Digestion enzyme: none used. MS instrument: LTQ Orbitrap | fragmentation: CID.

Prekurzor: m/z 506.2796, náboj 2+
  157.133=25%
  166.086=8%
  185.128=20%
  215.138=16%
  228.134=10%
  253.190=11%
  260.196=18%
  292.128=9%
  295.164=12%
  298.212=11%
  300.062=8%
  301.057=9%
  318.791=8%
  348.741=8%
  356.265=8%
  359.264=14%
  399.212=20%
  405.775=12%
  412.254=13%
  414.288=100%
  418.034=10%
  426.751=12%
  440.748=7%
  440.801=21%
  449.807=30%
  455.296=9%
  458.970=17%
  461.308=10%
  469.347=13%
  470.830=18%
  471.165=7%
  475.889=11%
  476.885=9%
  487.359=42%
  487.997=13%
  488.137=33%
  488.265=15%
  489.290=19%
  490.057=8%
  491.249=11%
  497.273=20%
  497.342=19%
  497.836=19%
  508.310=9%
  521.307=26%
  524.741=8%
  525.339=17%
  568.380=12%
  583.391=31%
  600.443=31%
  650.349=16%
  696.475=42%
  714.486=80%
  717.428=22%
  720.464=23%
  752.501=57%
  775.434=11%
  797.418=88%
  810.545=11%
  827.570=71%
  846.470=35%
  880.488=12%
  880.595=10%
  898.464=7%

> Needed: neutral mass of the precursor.
A neutral mass of 1010.545 Da follows from (m/z − 1.00728) × 2.

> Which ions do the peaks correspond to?
797.418 y7 | 846.470 b8 | 521.307 y5 | 497.273 p-H2O²⁺ | 399.212 y7²⁺ | 650.349 y6 | 215.138 b2 | 775.434 b7 | 491.249 b4 | 166.086 y1 | 898.464 y8

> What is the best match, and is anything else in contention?
ITFEGKVAF
Confidence in the match: 99%
Also possible: nothing close
Probably co-isolated: ALLNIKVKL/2 at m/z 506.35, with 185.128 b2 | 260.196 y2 | 298.212 b3 | 359.264 y3 | 412.254 b4 | 487.359 y4 | 525.339 b5 | 600.443 y5 | 714.486 y6 | 752.501 b7 | 827.570 y7 | 880.595 b8